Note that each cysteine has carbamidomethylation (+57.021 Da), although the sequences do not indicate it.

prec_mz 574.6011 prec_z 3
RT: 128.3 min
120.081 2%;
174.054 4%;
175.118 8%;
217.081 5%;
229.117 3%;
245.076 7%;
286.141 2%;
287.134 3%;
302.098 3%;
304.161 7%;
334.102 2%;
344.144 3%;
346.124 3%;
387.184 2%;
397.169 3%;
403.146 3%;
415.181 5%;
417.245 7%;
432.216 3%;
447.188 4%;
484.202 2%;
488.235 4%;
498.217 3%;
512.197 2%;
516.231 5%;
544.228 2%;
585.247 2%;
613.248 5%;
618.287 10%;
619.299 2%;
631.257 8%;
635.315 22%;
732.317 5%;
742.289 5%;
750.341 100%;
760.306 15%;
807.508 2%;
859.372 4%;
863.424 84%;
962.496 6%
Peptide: TDEGLDEVIDW(diox)IER [90%]
Mods: dioxidation on W11
Chemical formula: C73H112N18O30
Calculated mass: 1720.7792 Da
Precursor mass error: +1.3 ppm
Explained intensity: 92%
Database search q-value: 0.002
From protein: Urease accessory protein UreG (ureG, Q99RX9)
Organism: Staphylococcus aureus
Precursor neutral mass: 1720.781 Da
Order not shown by the fragments: T1-D2
Annotation: {"y5": 750.341, "y6": 863.424, "y4": 635.315, "b7": 760.306, "y4-NH3": 618.287, "b6": 631.257, "y1": 175.118, "DE internal": 245.076, "y2": 304.161, "y3": 417.245, "y7": 962.496, "b5": 516.231, "b6-H2O": 613.248, "b7-H2O": 742.289, "b2": 217.081, "DEGL internal": 415.181, "a5": 488.235, "IDW(diox) internal": 447.188, "b8": 859.372, "DEG internal": 302.098, "b5-H2O": 498.217, "b4": 403.146, "y2-NH3": 287.134, "y6++": 432.216, "LD internal": 229.117, "b3": 346.124, "DEV internal": 344.144, "DW(diox) internal": 334.102, "GLD internal": 286.141}

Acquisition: Origin (species): Staphylococcus aureus. The sample was digested using trypsin. Instrument = Orbitrap Fusion Lumos.